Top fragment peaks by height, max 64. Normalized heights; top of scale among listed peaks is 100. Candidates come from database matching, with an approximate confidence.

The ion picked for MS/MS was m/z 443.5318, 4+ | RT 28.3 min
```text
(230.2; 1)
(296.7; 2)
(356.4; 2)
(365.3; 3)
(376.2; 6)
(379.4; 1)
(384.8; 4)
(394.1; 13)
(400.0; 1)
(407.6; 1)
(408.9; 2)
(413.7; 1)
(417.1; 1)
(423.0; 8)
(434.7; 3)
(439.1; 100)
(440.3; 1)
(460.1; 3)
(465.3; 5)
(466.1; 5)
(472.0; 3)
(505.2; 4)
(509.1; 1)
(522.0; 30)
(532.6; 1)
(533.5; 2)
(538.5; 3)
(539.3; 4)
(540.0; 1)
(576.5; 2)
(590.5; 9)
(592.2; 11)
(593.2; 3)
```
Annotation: 376.2: y1 +K(tmt), 505.2: y2 +E, 592.2: y3 +S, 296.7: y3²⁺, 365.3: y4²⁺ +H, 408.9: b3²⁺ +(tmt)-K(tmt)QT, 465.3: b4²⁺ +L, 522.0: b5²⁺ +L, 590.5: b6²⁺ +H, 394.1: b6³⁺, 423.0: b7³⁺ +S, 439.1: prec-H2O⁴⁺, 593.2: y3 iso1
Candidate sequences:
1) (tmt)-K(tmt)QTLLHSEK(tmt) (confident)
PTMs: a TMT 6/10/11-plex tag on the N-terminus, a TMT 6/10/11-plex tag on K1 and a TMT 6/10/11-plex tag on K9
Mass error: +0.5 ppm
Matched intensity: 82%
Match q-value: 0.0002
Organism: Mus musculus
Observed mass: 1770.098 Da
Order taken from the database: K1-T3

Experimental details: organism=Mus musculus. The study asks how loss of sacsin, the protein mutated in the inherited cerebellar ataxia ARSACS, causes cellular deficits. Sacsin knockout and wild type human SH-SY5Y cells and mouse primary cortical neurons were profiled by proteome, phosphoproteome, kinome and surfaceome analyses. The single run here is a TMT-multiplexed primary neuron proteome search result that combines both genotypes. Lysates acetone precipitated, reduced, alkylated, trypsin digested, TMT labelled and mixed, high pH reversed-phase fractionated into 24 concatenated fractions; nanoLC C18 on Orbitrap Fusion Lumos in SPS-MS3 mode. Digestion enzyme: trypsin. Fragmentation | CID. Fragment tolerance: 0.5 m/z.